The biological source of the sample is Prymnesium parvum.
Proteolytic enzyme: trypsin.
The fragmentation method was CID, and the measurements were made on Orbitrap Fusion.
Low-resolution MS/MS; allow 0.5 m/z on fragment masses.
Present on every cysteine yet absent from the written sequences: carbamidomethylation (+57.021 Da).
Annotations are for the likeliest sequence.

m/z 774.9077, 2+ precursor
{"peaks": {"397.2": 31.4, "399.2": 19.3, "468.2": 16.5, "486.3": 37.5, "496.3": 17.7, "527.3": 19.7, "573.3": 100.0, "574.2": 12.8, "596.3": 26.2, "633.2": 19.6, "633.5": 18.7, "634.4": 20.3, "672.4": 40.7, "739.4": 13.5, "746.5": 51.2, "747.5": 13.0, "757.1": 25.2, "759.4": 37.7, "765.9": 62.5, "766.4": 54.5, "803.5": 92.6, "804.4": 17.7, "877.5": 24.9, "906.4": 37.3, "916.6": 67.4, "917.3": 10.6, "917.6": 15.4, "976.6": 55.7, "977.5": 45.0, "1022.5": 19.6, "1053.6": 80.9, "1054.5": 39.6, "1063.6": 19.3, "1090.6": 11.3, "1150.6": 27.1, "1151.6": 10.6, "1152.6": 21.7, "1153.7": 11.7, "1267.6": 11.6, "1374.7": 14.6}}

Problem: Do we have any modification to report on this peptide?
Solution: No, there is none to report.

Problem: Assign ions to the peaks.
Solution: 486.3 [y4], 573.3 [y5], 672.4 [y6], 803.5 [y7], 916.6 [y8], 1053.6 [y9], 527.3 [y9 2+], 1152.6 [y10], 1267.6 [y11], 634.4 [y11 2+], 739.4 [y13 2+], 397.2 [b4], 496.3 [b5], 633.5 [b6], 746.5 [b7], 877.5 [b8], 976.6 [b9], 1063.6 [b10], 1374.7 [b13], 468.2 [y4-H2O or a5], 765.9 [p-H2O 2+], 574.2 [y5 isotope], 747.5 [b7 isotope], 804.4 [y7 isotope], 1054.5 [y9 isotope], 1153.7 [y10 isotope]

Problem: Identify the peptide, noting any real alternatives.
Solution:
1) APIDVHLMVSPVDR (prob. 0.99)

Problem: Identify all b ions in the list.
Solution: b4, b5, b6, b7, b8, b9, b10 and b13.

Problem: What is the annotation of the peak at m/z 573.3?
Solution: Identity of m/z 573.3: y5 - the last 5 residues (SPVDR), charge 1+.

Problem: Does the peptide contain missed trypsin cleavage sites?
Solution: No missed cleavages.

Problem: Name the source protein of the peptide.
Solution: Ribulose-phosphate 3-epimerase (AB1Y20_005397, A0AB34J6E3), residues 99 to 112.